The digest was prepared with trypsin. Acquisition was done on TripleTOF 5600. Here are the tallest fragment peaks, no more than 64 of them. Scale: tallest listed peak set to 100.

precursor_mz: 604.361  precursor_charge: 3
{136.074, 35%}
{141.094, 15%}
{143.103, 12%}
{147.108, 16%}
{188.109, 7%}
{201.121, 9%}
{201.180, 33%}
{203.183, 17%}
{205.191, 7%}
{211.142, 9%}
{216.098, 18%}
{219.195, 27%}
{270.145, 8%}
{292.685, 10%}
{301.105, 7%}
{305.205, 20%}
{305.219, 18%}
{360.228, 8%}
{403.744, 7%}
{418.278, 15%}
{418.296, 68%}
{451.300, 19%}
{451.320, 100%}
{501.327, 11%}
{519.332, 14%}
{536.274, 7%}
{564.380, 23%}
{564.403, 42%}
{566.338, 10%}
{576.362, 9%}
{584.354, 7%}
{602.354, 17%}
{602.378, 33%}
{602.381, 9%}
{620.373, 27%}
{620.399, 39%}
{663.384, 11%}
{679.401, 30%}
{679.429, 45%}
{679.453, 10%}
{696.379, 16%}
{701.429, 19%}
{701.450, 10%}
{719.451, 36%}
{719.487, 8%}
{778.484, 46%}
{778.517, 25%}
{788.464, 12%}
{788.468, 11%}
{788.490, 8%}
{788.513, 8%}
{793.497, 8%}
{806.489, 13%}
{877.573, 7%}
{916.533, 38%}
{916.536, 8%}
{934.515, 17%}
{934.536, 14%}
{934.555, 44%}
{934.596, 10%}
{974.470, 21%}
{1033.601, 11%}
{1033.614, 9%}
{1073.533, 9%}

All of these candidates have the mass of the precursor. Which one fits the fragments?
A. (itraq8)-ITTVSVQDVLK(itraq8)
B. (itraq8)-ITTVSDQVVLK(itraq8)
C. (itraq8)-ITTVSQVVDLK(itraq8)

C, namely (itraq8)-ITTVSQVVDLK(itraq8).

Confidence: 0.99
Annotated peaks: 451.320 = y1, 564.403 = y2, 679.429 = y3, 778.484 = y4, 877.573 = y5, 418.296 = b1, 620.399 = b3, 719.451 = b4, 806.489 = b5, 934.555 = b6, 1033.614 = b7, 501.327 = b2-H2O, 602.381 = b3-H2O, 701.450 = b4-H2O, 788.490 = b5-H2O, 916.536 = b6-H2O, 216.098 = int(SQ)